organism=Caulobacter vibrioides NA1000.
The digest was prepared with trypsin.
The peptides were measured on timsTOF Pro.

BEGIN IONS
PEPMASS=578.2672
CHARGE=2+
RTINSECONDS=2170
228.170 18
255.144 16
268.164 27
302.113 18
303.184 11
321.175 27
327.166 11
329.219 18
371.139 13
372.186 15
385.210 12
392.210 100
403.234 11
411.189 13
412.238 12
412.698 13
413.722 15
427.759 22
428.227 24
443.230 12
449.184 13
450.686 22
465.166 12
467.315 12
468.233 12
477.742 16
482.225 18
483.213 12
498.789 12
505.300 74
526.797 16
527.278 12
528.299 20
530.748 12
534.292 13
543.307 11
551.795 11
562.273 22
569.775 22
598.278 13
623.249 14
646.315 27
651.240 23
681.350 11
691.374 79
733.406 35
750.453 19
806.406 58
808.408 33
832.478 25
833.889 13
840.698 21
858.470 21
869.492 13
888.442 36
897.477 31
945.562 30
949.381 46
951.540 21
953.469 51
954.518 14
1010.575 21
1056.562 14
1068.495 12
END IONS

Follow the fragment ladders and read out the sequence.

The precursor at m/z 578.2672, charge 2+, has a neutral mass of 1154.520 Da.

The y ions, taken from the C-terminus, build up from water plus a proton (19.018):
y 321.175: +302.157 = a gap of unknown composition
y 392.210: +71.035 = A
y 505.300: +113.090 = L/I
y 691.374: +186.074 = W
y 806.406: +115.032 = D
y 953.469: +147.063 = F
y 1068.495: +115.026 = D
Interval from the last y ion to the full peptide (MH+): 87.03 = S

b ladder (N-terminus first), start = proton (1.007):
b 465.166: +464.159 = a gap of unknown composition
b 651.240: +186.074 = W

Putting the steps together: SDFDWLA{302.157}. This is not a full sequence. Any L could be I.

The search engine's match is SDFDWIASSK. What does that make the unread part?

- SSK: calculated 302.159, observed 302.157
Peptide mass: 1154.524 Da (calculated).

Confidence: 99%
Annotated peaks: 321.18 [y3], 392.21 [y4], 505.30 [y5], 691.37 [y6], 806.41 [y7], 953.47 [y8], 1068.50 [y9], 465.17 [b4], 651.24 [b5], 468.23 [y8-H2O^2]